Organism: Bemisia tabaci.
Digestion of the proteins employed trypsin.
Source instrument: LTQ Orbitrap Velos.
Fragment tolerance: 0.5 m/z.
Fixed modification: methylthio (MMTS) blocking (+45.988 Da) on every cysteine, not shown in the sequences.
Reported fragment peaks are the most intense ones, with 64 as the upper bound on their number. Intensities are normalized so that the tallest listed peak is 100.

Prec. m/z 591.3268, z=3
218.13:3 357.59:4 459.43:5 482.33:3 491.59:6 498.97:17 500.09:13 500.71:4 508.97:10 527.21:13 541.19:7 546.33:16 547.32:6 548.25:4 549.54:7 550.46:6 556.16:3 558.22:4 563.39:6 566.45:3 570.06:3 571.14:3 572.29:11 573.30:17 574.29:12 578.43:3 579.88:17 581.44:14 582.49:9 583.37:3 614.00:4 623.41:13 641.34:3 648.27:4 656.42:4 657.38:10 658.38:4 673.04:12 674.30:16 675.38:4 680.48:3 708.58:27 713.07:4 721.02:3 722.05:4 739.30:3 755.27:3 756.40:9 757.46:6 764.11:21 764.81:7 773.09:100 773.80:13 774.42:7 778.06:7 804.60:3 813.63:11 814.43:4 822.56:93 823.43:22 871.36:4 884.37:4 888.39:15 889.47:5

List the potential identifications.
KVEAVNDKDVQSGAIAK - 90%

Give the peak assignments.
y2 (218.13) | y6 (546.33) | y7 (674.30) | y9 (888.39) | y10++ (508.97) | y11++ (566.45) | y12++ (623.41) | y13++ (673.04) | y14++ (708.58) | y15++ (773.09) | y16++ (822.56) | b5 (527.21) | b6 (641.34) | b7 (756.40) | b8 (884.37) | b7-NH3 (739.30) | b12++ or y7-NH3 (657.38) | b16++ or y16-H2O++ (813.63) | y6 isotope (547.32) | y7 isotope (675.38) | b7 isotope (757.46) | y9 isotope (889.47)

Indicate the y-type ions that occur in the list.
y2, y6, y7, y9, y10, y11, y12, y13, y14, y15 and y16.

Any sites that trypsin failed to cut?
Cleavage did not occur after K1 and K8; the total is 2.

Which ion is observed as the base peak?
It is y15++ at m/z 773.09: the last 15 residues (EAVNDKDVQSGAIAK), charge 2+.